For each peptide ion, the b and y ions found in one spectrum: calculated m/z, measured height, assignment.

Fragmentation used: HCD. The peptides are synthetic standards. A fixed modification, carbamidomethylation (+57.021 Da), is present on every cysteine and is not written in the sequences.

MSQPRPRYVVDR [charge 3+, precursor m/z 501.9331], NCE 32
175.119 77 y1
219.080 10 b2
290.146 2 y2
389.214 3 y3
427.227 16 b7++
452.754 21 y7++
488.283 6 y4
508.758 22 b8++
579.331 11 y9++
600.292 6 b5
607.827 6 b10++
651.346 11 y5
665.340 100 b11++
686.876 11 y11++
1016.509 4 b8

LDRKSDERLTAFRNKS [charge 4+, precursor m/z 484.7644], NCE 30
106.050 13 y1
364.881 3 y9+++
407.895 100 y10+++
475.248 3 y12+++
478.256 8 b12+++
504.289 3 y4
608.322 11 y15+++
611.003 13 b15+++
611.339 30 y10++
715.373 49 b6

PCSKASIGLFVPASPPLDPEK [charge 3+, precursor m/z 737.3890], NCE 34
147.113 40 y1
187.108 9 y3++
258.091 30 b2
373.208 63 y3
398.216 14 y7++
401.200 6 b8++
457.742 18 b9++
473.218 18 b4
488.235 15 y4
525.777 16 y10++
544.255 9 b5
631.287 9 b6
698.372 33 y6
705.387 10 y13++
744.371 7 b7
795.425 100 y7
801.392 15 b8
882.457 42 y8
914.476 26 b9
919.479 9 b18++
953.494 17 y9
1032.527 8 b20++
1050.547 79 y10
1061.545 14 b10
1160.613 8 b11

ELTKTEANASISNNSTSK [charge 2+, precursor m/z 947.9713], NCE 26
147.113 4 y1
234.145 15 y2
243.134 5 b2
335.193 15 y3
344.182 16 b3
422.225 12 y4
472.277 26 b4
536.267 15 y5
573.324 28 b5
650.310 19 y6
702.367 47 b6
737.342 100 y7
773.404 36 b7
776.384 49 y15++
826.908 100 y16++
850.427 25 y8
883.450 18 y17++
887.447 14 b8
937.458 89 y9
958.484 29 b9
1008.496 50 y10
1045.516 12 b10
1122.539 56 y11
1158.600 34 b11
1193.576 63 y12
1245.632 7 b12
1322.618 50 y13
1423.666 69 y14

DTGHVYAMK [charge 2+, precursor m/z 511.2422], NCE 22
147.113 41 y1
217.082 19 b2
278.153 13 y2
349.190 10 y3
374.694 33 y6++
403.205 71 y7++
411.162 18 b4
453.729 100 y8++
510.231 23 b5
512.254 23 y4
611.322 30 y5
673.294 12 b6
744.331 33 b7
748.381 13 y6
805.403 38 y7
875.372 43 b8

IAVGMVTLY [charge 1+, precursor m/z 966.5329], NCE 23
182.081 1 y1
185.128 1 b2
284.197 2 b3
295.165 3 y2
341.218 4 b4
396.213 4 y3
472.259 58 b5
495.281 7 y4
571.327 100 b6
626.322 4 y5
672.375 71 b7
683.343 8 y6
782.412 17 y7
785.459 96 b8
853.449 1 y8

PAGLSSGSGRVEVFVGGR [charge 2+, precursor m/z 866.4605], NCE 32
169.097 36 b2
175.119 86 y1
226.119 100 b3
232.140 10 y2
289.162 34 y3
339.203 27 b4
388.230 22 y4
426.235 15 b5
535.299 31 y5
538.304 9 y10++
549.781 17 b12++
581.820 6 y11++
599.315 29 b13++
610.331 16 y12++
634.367 69 y6
653.847 8 y13++
672.849 23 b14++
722.383 9 b15++
753.905 8 y15++
763.410 30 y7
782.416 25 y16++
817.934 17 y17++
862.478 33 y8
870.443 14 b10
969.511 7 b11
1098.554 51 b12
1197.622 17 b13
1344.691 15 b14
1443.759 10 b15

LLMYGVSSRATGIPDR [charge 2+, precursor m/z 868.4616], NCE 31
175.119 100 y1
227.175 37 b2
290.146 4 y2
358.216 11 b3
387.199 30 y3
500.283 3 y4
557.304 6 y5
608.326 5 y12++
658.352 4 y6
689.857 8 y13++
729.389 10 y7
755.378 17 y14++
811.920 8 y15++
1007.534 8 b9
1059.554 4 y10
1236.641 10 b12
1349.725 30 b13
1561.804 80 b15

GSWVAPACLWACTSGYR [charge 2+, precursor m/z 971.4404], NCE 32
175.119 3 y1
331.140 21 b3
338.182 1 y2
395.204 1 y3
430.208 9 b4
482.236 4 y4
501.246 3 b5
583.283 4 y5
721.321 8 y12++
743.314 9 y6
756.840 5 y13++
814.351 17 y7
1000.431 22 y8
1113.515 11 y9
1273.545 10 y10
1344.582 8 y11
1441.635 100 y12
1512.672 31 y13
1611.741 5 y14

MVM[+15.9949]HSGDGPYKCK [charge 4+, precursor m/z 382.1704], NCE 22
147.113 1 y1
218.123 1 y3++
231.116 4 b2
258.109 2 b4++
307.143 4 y2
337.824 3 y9+++
348.181 3 y5++
376.692 40 y6++
383.510 5 y10+++
387.649 2 b7++
416.160 3 b8++
432.522 46 y11+++
434.205 2 y7++
435.238 4 y3
460.523 1 b12+++
462.716 6 y8++
465.545 100 y12+++
506.232 20 y9++
574.761 24 y10++
598.302 4 y4
648.279 4 y11++
695.354 1 y5
752.376 2 y6
831.312 1 b8

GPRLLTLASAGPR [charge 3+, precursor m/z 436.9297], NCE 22
175.119 2 y1
200.619 2 y4++
244.135 13 y5++
269.179 1 b5++
272.172 5 y2
279.653 8 y6++
311.183 1 b3
319.703 6 b6++
329.193 45 y3
336.195 3 y7++
376.245 14 b7++
400.230 44 y4
411.763 12 b8++
424.267 2 b4
455.279 7 b9++
487.262 100 y5
490.798 2 b10++
519.309 1 b11++
537.351 10 b5
558.299 60 y6
638.398 33 b6
671.383 8 y7
751.482 35 b7
772.431 3 y8
822.520 15 b8
909.552 2 b9

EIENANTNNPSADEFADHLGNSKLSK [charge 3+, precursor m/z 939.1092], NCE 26
243.134 22 b2
557.257 26 b5
733.420 19 y7
908.447 100 y17++
965.469 25 y18++
983.563 17 y9
1022.490 20 y19++
1073.014 38 y20++
1130.035 66 y21++
1165.554 33 y22++
1222.575 34 y23++

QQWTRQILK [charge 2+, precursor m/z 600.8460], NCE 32
147.113 80 y1
257.124 29 b2
260.197 57 y2
350.680 9 b5++
373.281 8 y3
379.748 2 y6++
414.709 33 b6++
443.204 5 b3
471.251 16 b7++
472.787 10 y7++
501.340 4 y4
527.793 31 b8++
536.817 12 y8++
657.441 11 y5
700.353 12 b5
758.488 34 y6
828.411 21 b6
941.495 48 b7
944.568 100 y7
1054.579 39 b8
1072.626 17 y8

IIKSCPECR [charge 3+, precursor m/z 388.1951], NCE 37
175.119 20 y1
227.175 2 b2
281.126 5 y4++
335.150 48 y2
361.141 2 y5++
442.302 1 b4
464.192 12 y3
468.705 8 y7++
561.245 54 y4
721.276 22 y5
808.308 100 y6
936.403 6 y7